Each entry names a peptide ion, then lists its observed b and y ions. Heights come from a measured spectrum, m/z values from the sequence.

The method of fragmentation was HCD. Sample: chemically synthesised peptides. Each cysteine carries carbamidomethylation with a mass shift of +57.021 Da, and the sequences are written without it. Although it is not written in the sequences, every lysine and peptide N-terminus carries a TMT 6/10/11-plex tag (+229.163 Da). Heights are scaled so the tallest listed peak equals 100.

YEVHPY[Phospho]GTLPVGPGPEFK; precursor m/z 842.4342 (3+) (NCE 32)
1. (375.223,30) <y4^2>
2. (376.276,40) <y1>
3. (379.705,10) <b4^2>
4. (393.234,3) <b1>
5. (403.734,8) <y5^2>
6. (428.232,3) <b5^2>
7. (452.260,53) <y6^2>
8. (480.771,53) <y7^2>
9. (522.276,15) <b2>
10. (523.344,30) <y2>
11. (549.747,15) <b6^2>
12. (578.257,13) <b7^2>
13. (578.832,49) <y9^2>
14. (621.345,27) <b3>
15. (628.781,44) <b8^2>
16. (635.374,7) <y10^2>
17. (652.387,8) <y3>
18. (685.323,68) <b9^2>
19. (733.850,5) <b10^2>
20. (749.440,38) <y4>
21. (758.403,100) <b4>
22. (783.384,14) <b11^2>
23. (806.461,25) <y5>
24. (811.895,9) <b12^2>
25. (884.450,4) <y14^2>
26. (903.514,53) <y6>
27. (960.535,69) <y7>
28. (1059.604,10) <y8>
29. (1156.656,45) <y9>
30. (1256.555,3) <b8>
31. (1369.639,10) <b9>
32. (1565.760,3) <b11>

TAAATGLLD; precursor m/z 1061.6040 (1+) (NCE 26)
1. (331.218,7) <b1>
2. (402.255,14) <b2>
3. (473.292,25) <b3>
4. (544.329,39) <b4>
5. (645.377,38) <b5>
6. (702.398,32) <b6>
7. (731.393,2) <y8>
8. (815.482,94) <b7>
9. (928.567,100) <b8>

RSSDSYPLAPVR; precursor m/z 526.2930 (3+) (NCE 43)
1. (175.119,38) <y1>
2. (186.124,2) <y3^2>
3. (193.639,5) <b1^2>
4. (237.155,3) <b2^2>
5. (274.187,2) <y2>
6. (280.671,5) <b3^2>
7. (326.711,5) <y6^2>
8. (338.185,100) <b4^2>
9. (371.240,22) <y3>
10. (381.701,24) <b5^2>
11. (386.271,3) <b1>
12. (442.277,36) <y4>
13. (463.232,24) <b6^2>
14. (511.759,23) <b7^2>
15. (555.361,28) <y5>
16. (560.335,2) <b3>
17. (568.301,15) <b8^2>
18. (603.819,5) <b9^2>
19. (652.414,44) <y6>
20. (675.362,19) <b4>
21. (762.394,9) <b5>
22. (815.477,2) <y7>
23. (902.509,8) <y8>
24. (925.458,8) <b6>